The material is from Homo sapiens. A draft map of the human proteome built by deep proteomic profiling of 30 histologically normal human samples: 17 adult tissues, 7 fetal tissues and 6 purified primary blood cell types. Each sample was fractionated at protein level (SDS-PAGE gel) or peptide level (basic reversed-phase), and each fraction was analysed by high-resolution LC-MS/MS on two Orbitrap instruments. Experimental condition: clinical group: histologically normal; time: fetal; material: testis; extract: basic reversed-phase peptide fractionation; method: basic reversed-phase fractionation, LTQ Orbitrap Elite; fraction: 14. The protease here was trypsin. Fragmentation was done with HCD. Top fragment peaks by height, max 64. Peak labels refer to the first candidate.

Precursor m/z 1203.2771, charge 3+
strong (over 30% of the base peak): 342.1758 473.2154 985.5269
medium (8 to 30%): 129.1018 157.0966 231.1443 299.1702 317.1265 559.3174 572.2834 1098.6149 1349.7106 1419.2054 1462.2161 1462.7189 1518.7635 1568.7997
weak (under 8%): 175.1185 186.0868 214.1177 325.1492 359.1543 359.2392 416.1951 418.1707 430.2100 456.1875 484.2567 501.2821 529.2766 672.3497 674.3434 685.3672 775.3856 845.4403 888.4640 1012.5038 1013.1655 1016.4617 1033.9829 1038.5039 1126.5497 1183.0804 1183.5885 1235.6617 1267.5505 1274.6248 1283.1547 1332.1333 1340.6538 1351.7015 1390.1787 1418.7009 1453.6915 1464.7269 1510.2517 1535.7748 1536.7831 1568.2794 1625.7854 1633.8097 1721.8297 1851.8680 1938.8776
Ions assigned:
* 175.1185 = y1 +R
* 359.2392 = y3 +LA
* 559.3174 = y5 +AE
* 674.3434 = y6 +D
* 775.3856 = y7 +T
* 888.4640 = y8 +L
* 985.5269 = y9 +P
* 1098.6149 = y10 +L
* 1235.6617 = y11 +H
* 1349.7106 = y12 +N
* 1464.7269 = y13 +D
* 1535.7748 = y14 +A
* 1721.8297 = y15 +W
* 1033.9829 = y18²⁺ +SEE
* 1126.5497 = y20²⁺ +GK
* 1183.0804 = y21²⁺ +L
* 1283.1547 = y23²⁺ +TV
* 1340.6538 = y24²⁺ +D
* 1390.1787 = y25²⁺ +V
* 1418.7009 = y26²⁺ +G
* 1462.2161 = y27²⁺ +S
* 1518.7635 = y28²⁺ +L
* 1568.2794 = y29²⁺ +V
* 1633.8097 = y30²⁺ +M
* 157.0966 = b1 +(+43.01)-L
* 214.1177 = b2 +G
* 342.1758 = b3 +Q
* 473.2154 = b4 +M
* 572.2834 = b5 +V
* 685.3672 = b6 +L
* 484.2567 = y9-H2O²⁺
* 1274.6248 = y23-NH3²⁺
* 1332.1333 = y24-NH3²⁺
* 1453.6915 = y27-NH3²⁺
* 1510.2517 = y28-NH3²⁺
* 325.1492 = b3-NH3
* 456.1875 = b4-NH3
* 129.1018 = a1
* 186.0868 = int. GQ
* 317.1265 = int. GQM
* 359.1543 = int. SGVD
* 416.1951 = int. GQMV
* 1183.5885 = y21²⁺+i
* 1419.2054 = y26²⁺+i
* 1462.7189 = y27²⁺+i
* 1536.7831 = y14+i
Best candidate: (+43.01)-LGQMVLSGVDTVLGKSEEWADNHLPLTDAELAR, 99%
Modifications: carbamylation on the N-terminus; Calculated mass: 3606.7988 Da; Error: +3.0 ppm; Matched intensity: 85%; Source protein: Perilipin-3 (PLIN3, O60664); Position in protein: 181-213; Taxon: Homo sapiens